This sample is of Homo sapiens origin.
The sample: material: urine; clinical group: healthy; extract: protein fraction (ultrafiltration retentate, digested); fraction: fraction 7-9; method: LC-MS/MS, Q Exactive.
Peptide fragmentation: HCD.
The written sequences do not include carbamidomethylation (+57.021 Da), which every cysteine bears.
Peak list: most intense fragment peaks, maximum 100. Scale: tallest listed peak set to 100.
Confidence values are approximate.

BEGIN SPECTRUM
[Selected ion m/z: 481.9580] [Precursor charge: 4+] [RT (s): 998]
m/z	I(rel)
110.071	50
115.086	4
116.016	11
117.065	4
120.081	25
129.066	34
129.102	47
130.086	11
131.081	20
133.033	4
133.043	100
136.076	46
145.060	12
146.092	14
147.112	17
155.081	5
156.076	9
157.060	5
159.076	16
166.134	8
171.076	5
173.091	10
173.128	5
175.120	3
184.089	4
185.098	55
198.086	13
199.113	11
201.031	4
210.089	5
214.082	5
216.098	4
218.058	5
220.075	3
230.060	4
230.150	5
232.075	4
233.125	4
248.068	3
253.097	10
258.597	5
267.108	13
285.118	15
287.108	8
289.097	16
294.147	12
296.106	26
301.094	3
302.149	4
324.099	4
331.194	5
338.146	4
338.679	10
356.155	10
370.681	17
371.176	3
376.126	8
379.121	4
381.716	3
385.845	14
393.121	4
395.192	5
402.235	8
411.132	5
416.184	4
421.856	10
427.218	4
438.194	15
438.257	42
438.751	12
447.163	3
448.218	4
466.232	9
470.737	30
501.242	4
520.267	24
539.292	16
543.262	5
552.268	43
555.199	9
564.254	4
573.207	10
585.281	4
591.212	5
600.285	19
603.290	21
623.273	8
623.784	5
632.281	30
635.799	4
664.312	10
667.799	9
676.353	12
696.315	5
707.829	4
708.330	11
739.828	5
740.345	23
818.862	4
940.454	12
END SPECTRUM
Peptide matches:
1. AGCSASGACYSLHHATM[Oxidation]K 0.99
Formula: C77H121N25O27S3; Share of listed intensity explained: 61%; Backbone bonds with an ion: 16 of 17; Source protein: C-type lectin domain family 14 member A (CLEC14A, Q86T13); Position in protein: 29-46; Order not shown by the fragments: A1-G2
Fragment matches: 110.071 [immonium H]; 129.066 [b2]; 129.102 [y1-18]; 130.086 [y1-17]; 133.043 [immonium C(cam)]; 136.076 [immonium Y]; 147.112 [y1]; 198.086 [int. ASG-18]; 216.098 [int. ASG]; 230.150 [y2-64]; 289.097 [b3]; 294.147 [y2]; 302.149 [y5(2+)]; 331.194 [y3-64]; 338.679 [y6-64(2+)]; 370.681 [y6(2+)]; 376.126 [b4]; 393.121 [int. CYS-18]; 395.192 [y3]; 402.235 [y4-64]; 411.132 [int. CYS]; 421.856 [y10(3+)]; 427.218 [y7(2+)]; 447.163 [b5]; 448.218 [y4-18]; 466.232 [y4]; 470.737 [y8(2+)]; 501.242 [int. YSLH]; 520.267 [y9-64(2+)]; 539.292 [y5-64]; 543.262 [y9-18(2+)]; 552.268 [y9(2+)]; 573.207 [b7-18]; 585.281 [y5-18]; 591.212 [b7]; 600.285 [y10-64(2+)]; 603.290 [y5]; 623.273 [y10-18(2+)]; 632.281 [y10(2+)]; 635.799 [y11-64(2+)]; 664.312 [y12-64(2+)]; 667.799 [y11(2+)]; 676.353 [y6-64]; 696.315 [y12(2+)]; 707.829 [y13-64(2+)]; 739.828 [y13(2+)]; 740.345 [y6]; 818.862 [y15(2+)]; 940.454 [y8]